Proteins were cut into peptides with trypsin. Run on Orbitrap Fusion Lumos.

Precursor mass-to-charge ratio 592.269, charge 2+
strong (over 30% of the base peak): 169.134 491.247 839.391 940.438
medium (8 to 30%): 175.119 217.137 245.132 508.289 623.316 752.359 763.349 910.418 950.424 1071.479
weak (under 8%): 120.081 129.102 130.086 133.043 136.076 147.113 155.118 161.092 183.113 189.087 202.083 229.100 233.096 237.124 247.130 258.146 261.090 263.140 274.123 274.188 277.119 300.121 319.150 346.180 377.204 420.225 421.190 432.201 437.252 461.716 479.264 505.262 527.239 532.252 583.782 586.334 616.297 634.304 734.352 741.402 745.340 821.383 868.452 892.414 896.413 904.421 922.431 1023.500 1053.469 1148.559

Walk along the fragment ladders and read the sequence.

The neutral mass is 1182.523 Da for the 2+ precursor at m/z 592.269.

y-ion ladder, read starting at the C-terminus, from H2O plus a proton (19.018):
y1 147.113: +128.095 = K
y3 377.204: +230.091 = perhaps E + T, or M + V (order unknown)
y ion 505.262: +128.058 = perhaps Q, or A + G (order unknown)
y ion 634.304: +129.042 = E
y ion 763.349: +129.045 = E
y ion 910.418: +147.069 = F
y ion 1023.500: +113.082 = L/I
MH+ minus the last y ion: 160.03 = C(+57.02)

The b series goes from the N-terminus, and its starting value is a proton (1.007):
b2 274.123: +273.116 = perhaps C(+57.02) + L/I, or S + W (order unknown)
b3 421.190: +147.067 = F

Putting the steps together: C[+57.0215]LFEE{128.058}{230.091}K. This is not a full sequence. L stands for leucine or isoleucine, which have the same mass.

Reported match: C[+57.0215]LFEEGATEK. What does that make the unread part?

128.058 = GA (calculated 128.059)
230.091 = TE (calculated 230.090)
Its calculated mass is 1182.523 Da, and the precursor gives 1182.523.

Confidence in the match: 99%
Matched peaks: 120.081 (immonium F), 129.102 (y1-H2O), 130.086 (y1-NH3), 133.043 (a1), 147.113 (y1), 258.146 (y2-H2O), 274.123 (b2), 377.204 (y3), 421.190 (b3), 505.262 (y5), 616.297 (y6-H2O), 634.304 (y6), 745.340 (y7-H2O), 763.349 (y7), 910.418 (y8), 1023.500 (y9)